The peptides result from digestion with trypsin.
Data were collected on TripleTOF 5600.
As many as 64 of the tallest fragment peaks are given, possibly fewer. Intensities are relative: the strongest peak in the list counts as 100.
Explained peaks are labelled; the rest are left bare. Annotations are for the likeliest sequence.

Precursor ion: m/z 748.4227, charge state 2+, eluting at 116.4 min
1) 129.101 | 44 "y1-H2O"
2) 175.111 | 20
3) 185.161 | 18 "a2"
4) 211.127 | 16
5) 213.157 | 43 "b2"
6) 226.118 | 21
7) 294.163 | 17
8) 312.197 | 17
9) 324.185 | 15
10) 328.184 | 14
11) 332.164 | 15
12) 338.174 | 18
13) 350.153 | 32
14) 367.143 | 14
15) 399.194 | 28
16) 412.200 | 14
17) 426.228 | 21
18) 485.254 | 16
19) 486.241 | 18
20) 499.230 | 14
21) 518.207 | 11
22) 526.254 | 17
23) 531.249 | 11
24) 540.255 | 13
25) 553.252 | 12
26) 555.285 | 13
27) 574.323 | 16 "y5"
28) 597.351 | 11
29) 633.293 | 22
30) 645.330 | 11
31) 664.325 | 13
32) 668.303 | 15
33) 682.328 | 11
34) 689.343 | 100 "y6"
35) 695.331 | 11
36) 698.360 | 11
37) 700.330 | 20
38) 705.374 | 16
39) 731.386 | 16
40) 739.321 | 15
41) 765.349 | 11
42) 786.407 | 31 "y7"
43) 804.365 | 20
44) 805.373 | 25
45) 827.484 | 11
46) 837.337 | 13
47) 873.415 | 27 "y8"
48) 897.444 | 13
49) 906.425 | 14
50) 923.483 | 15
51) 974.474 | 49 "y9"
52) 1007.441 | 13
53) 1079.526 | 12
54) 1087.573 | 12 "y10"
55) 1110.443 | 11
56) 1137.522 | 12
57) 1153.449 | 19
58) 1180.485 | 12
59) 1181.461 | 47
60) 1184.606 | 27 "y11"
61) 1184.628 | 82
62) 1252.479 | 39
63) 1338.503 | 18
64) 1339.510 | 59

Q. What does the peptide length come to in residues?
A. Length: 14 residues.

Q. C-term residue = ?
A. K = lysine.

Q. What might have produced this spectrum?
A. VLVPLTSPDAQLDK
Match confidence: almost certain
Alternatives: -